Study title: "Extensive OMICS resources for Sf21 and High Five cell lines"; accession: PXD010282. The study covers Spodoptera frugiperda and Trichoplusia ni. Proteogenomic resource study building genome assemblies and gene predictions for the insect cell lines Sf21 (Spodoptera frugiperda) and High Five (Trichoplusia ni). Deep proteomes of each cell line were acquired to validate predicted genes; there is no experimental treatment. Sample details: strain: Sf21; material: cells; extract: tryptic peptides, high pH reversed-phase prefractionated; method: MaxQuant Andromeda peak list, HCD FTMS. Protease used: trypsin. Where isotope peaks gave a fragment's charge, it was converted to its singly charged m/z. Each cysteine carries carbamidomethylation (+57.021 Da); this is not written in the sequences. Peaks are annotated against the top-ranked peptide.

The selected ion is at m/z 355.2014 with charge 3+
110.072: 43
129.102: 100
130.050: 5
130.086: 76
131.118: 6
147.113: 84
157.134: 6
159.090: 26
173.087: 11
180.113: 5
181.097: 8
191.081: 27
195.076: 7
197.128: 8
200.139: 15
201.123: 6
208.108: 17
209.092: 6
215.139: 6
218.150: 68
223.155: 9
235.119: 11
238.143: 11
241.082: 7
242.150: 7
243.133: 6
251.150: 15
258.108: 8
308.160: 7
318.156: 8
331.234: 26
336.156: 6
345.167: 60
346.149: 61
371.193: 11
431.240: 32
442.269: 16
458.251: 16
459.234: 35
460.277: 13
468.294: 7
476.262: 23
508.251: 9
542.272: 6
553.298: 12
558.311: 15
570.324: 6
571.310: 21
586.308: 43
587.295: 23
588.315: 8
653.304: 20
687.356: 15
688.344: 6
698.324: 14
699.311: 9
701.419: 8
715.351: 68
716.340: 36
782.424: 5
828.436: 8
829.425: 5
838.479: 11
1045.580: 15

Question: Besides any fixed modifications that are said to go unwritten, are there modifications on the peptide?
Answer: No, there is none to report.

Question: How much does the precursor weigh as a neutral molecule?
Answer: Applying (m/z − 1.00728) × 3 yields 1062.582 Da.

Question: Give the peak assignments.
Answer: 129.102 = y1-H2O, 147.113 = y1, 130.086 = y1-NH3, 218.150 = y2, 715.351 = b6-H2O, 346.149 = b3-NH3, 345.167 = b3-H2O, 586.308 = b5-H2O, 110.072 = immonium H, 716.340 = b6-NH3, 459.234 = b4-NH3, 331.234 = y3, 476.262 = b4, 587.295 = b5-NH3, 571.310 = y5-NH3, 208.108 = b2-H2O, 442.269 = y4-H2O, 458.251 = b4-H2O, 200.139 = y2-H2O, 251.150 = int. HL, 460.277 = y4, 838.479 = y7, 235.119 = int. PH, 371.193 = int. LQE, 173.087 = b3-H2O 2+, 508.251 = int. HLQE, 223.155 = int. HL-CO, 258.108 = int. QE, 701.419 = y6, 828.436 = b7-H2O, 242.150 = int. LQ, 215.139 = int. EL-CO, 209.092 = b2-NH3, 201.123 = y2-NH3, 243.133 = int. EL, 570.324 = y5-H2O, 829.425 = b7-NH3

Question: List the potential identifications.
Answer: {"QPHLQELAK": 0.99}

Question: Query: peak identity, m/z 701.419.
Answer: m/z 701.419 is due to y6, that is, the last 6 residues (LQELAK), charge 1+.